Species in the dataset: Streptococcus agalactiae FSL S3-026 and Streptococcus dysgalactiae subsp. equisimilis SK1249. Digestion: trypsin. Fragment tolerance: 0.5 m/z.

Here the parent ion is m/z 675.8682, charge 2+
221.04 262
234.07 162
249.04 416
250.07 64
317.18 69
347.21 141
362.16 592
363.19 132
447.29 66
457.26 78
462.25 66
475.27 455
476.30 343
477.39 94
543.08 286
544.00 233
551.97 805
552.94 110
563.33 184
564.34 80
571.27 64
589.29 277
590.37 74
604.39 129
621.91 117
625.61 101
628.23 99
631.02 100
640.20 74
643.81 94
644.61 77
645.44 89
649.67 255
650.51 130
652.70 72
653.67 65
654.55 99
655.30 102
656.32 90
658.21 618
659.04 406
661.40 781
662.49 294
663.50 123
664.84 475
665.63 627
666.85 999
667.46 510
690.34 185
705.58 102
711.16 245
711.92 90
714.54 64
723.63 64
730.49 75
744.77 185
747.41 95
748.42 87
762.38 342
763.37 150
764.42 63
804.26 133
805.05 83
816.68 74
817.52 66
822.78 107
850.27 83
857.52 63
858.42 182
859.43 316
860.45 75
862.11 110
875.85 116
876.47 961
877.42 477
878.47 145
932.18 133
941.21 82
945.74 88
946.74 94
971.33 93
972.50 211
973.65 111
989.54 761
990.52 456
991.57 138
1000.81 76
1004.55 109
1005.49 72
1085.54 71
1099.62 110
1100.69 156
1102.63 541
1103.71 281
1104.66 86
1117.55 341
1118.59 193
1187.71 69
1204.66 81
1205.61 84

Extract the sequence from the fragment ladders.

The precursor is at m/z 675.8682, its charge is 2+, and its neutral mass is 1349.722 Da.

y series (read from the C-terminus; start 19.018, water plus a proton):
y2 234.07: +215.05 = a gap (could be K/Q + S, or N + T, in either order)
y3 347.21: +113.14 = L/I
y4 476.30: +129.09 = E
y5 604.39: +128.09 = K/Q
y6 661.40: +57.01 = G
y7 762.38: +100.98 = T
y8 876.47: +114.09 = N
y9 989.54: +113.07 = L/I
y10 1102.63: +113.09 = L/I
From the last y ion up to MH+: 248.10 = a gap (could be F + T, or M(+15.99) + T, in either order)

b series read N-terminus first; origin at a proton (1.007):
b2 249.04: +248.03 = a gap (could be F + T, or M(+15.99) + T, in either order)
b3 362.16: +113.12 = L/I
b4 475.27: +113.11 = L/I
b5 589.29: +114.02 = N
b6 690.34: +101.05 = T
b7 747.41: +57.07 = G
b9 1004.55: +257.14 = a gap (could be A + W, or E + K/Q, or R + T, in either order)
b10 1117.55: +113.00 = L/I
b11 1204.66: +87.11 = S
Final b -> MH+ less water: 128.06 = K/Q

From these steps alone: <248.03>LLNTG(K/Q)ELS(K/Q). Read L as L or I.

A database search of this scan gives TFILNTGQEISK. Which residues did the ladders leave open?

The gap of 248.03 is TF, calculated 248.116.
Peptide mass: 1349.719 Da (calculated).

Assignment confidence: 99%
What each peak is: 221.04 a2 | 234.07 y2 | 249.04 b2 | 347.21 y3 | 362.16 b3 | 363.19 b3 isotope | 447.29 a4 | 457.26 b4-H2O | 475.27 b4 | 476.30 y4 | 477.39 y4 isotope | 551.97 y10++ | 571.27 b5-H2O | 589.29 b5 | 590.37 b5 isotope | 604.39 y5 | 661.40 y6 | 662.49 y6 isotope | 666.85 precursor-H2O++ | 690.34 b6 | 730.49 b7-NH3 | 747.41 b7 | 762.38 y7 | 763.37 y7 isotope | 857.52 b8-H2O | 858.42 b8-NH3 or y8-H2O | 876.47 y8 | 877.42 y8 isotope | 972.50 y9-NH3 | 973.65 y9-NH3 isotope | 989.54 y9 | 990.52 y9 isotope | 1004.55 b9 | 1005.49 b9 isotope | 1085.54 y10-NH3 | 1099.62 b10-H2O | 1102.63 y10 | 1103.71 y10 isotope | 1117.55 b10 | 1118.59 b10 isotope | 1187.71 b11-NH3 | 1204.66 b11